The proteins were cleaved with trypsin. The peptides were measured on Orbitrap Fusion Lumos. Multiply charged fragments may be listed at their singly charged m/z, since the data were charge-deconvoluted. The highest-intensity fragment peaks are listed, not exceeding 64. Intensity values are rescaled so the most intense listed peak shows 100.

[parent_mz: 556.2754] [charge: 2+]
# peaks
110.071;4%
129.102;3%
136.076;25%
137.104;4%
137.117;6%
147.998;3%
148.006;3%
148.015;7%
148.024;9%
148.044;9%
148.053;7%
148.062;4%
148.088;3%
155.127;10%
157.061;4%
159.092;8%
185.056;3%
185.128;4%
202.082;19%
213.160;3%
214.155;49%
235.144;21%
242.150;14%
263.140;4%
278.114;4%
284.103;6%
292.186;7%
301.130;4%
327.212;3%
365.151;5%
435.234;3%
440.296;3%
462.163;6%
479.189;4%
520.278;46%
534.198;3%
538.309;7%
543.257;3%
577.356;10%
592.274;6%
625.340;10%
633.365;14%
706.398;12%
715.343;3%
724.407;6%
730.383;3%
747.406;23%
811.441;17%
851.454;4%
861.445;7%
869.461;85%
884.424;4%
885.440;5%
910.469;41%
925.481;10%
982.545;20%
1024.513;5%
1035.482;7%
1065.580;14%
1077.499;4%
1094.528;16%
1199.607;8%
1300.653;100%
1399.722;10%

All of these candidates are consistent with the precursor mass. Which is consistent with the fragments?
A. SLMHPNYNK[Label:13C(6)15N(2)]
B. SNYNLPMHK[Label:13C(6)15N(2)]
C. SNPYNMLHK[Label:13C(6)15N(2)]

Result: B, SNYNLPMHK[Label:13C(6)15N(2)]. How many b and y ions match? 2 for A, 10 for B and 5 for C.

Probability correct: 0.99
Ion assignments:
110.071 → immonium H
136.076 → immonium Y
137.117 → y1-H2O
155.127 → y1
185.056 → b2-NH3
202.082 → b2
292.186 → y2
462.163 → b4-NH3
479.189 → b4
520.278 → y4
592.274 → b5
633.365 → y5
730.383 → y6-NH3
747.406 → y6
910.469 → y7
1024.513 → y8